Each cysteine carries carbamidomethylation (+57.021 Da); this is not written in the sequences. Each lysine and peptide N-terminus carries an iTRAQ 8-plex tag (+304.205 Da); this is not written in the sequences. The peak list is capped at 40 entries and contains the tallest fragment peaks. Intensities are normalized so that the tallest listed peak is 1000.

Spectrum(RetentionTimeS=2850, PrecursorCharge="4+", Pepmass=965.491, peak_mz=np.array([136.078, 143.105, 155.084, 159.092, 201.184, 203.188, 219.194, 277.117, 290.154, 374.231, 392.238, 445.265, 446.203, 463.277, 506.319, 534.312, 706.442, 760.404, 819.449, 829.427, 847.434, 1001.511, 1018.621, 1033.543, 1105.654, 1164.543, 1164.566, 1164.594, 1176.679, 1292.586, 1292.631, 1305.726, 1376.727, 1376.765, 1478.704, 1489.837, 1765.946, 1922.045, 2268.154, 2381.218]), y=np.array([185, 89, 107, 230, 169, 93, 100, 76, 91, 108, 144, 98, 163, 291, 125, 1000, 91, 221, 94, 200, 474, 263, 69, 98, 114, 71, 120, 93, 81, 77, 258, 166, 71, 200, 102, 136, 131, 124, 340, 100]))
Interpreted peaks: [(706.44, "y4+"), (1018.62, "y7+"), (1105.65, "y8+"), (1176.68, "y9+"), (1305.73, "y10+"), (1376.77, "y11+"), (1489.84, "y12+"), (1765.95, "y14+"), (1922.05, "y16+"), (1033.54, "y18++"), (2268.15, "y20+"), (2381.22, "y21+"), (392.24, "b1+"), (463.28, "b2+"), (534.31, "b3+"), (760.40, "b5+"), (847.43, "b6+"), (1001.51, "b8+"), (1164.57, "b9+"), (1292.63, "b10+"), (1478.70, "b11+"), (445.27, "b2-H2O+"), (829.43, "b6-H2O+"), (506.32, "a3+"), (277.12, "internal FE"), (136.08, "immonium Y"), (159.09, "immonium W")]
Sequences that fit:
  SAAPESPGYQWLSDGSGVFEIAEASGVRPGTK | 99%
Share of listed intensity explained: 80%
From protein: Heat shock protein 75 kDa, mitochondrial (Trap1, Q9CQN1)
Protein's organism: Mus musculus
Neutral mass: 3857.935 Da
Order taken from the database: P4-E5, P7-G8, S13-D14, G15-S16, G17-V18, F19-E20, G26-R28, P29-K32

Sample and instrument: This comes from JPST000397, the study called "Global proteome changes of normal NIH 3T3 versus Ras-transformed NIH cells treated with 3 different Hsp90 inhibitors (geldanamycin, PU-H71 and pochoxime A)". Origin (species): Mus musculus. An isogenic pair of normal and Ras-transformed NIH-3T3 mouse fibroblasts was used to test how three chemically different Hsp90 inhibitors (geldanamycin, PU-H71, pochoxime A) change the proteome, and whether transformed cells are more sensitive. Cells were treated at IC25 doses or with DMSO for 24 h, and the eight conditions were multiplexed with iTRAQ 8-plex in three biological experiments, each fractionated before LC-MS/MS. Sample details: material: cultured fibroblast cells; time: 24 h treatment; medium: DMEM with 10% fetal bovine serum; mixed in run: normal NIH-3T3 and Ras-transformed NIH-3T3 cells treated with vehicle (DMSO), geldanamycin, PU-H71 or pochoxime A. Proteins were digested with trypsin. Mass spectrometer used: TripleTOF 5600.